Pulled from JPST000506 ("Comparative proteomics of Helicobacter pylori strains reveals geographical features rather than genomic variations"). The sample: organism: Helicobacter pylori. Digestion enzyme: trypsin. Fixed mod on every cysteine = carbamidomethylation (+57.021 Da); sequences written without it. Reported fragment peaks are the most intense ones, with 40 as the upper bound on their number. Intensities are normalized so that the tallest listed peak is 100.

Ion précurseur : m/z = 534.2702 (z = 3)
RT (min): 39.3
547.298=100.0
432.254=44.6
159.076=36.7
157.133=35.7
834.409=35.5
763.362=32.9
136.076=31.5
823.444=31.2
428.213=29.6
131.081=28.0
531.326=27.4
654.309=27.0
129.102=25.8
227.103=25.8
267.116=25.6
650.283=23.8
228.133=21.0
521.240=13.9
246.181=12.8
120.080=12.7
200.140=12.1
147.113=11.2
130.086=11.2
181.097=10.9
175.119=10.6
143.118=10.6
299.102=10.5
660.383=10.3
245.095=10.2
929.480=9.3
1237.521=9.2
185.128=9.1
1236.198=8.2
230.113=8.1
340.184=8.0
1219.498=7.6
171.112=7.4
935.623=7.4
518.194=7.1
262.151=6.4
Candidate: VQAEPEIALECDVK, secure
Elemental formula: C68H113N17O25S
Calculated monoisotopic mass: 1599.7814 Da
Precursor mass error: +4.6 ppm
Bonds covered: 9 of 13
Neutral mass: 1599.789 Da
Residues whose order the peaks leave open: V1-Q2, A3-E4, P5-E6, C11-D12
Identified fragments: 129.10 (y1-H2O), 130.09 (y1-NH3), 147.11 (y1), 200.14 (a2), 228.13 (b2), 246.18 (y2), 340.18 (PEI internal), 428.21 (b4), 518.19 (LECD internal), 521.24 (y4), 650.28 (y5), 654.31 (b6), 763.36 (y6), 834.41 (y7), 929.48 (y8-H2O)